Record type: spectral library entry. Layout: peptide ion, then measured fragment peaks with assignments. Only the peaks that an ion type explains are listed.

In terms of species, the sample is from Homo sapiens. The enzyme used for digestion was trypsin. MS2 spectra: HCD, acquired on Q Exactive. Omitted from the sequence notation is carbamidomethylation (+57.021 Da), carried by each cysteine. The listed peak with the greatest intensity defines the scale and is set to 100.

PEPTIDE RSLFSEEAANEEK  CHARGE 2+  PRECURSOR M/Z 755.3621
102.055 23 immonium E
129.102 48 y1-H2O
130.086 32 y1-NH3
147.112 61 y1
244.092 17 int. NE
258.144 53 y2-H2O
276.155 53 y2
387.186 30 y3-H2O
405.197 16 y3
425.208 12 b7++
460.726 21 b8++
496.244 12 b9++
504.292 21 b4
519.240 28 y4
590.276 21 y5
591.321 10 b5
617.786 29 b11++
661.313 20 y6
720.366 32 b6
746.362 60 precursor-H2O++
746.847 80 precursor-NH3++
790.353 11 y7
849.407 71 b7
892.449 12 a8
920.444 64 b8
963.486 29 a9
991.481 100 b9
1077.530 10 a10
1105.524 69 b10
1206.573 35 a11
1234.567 99 b11
1335.617 30 a12
1346.585 10 b12-NH3
1363.610 78 b12
Match confidence: 0.99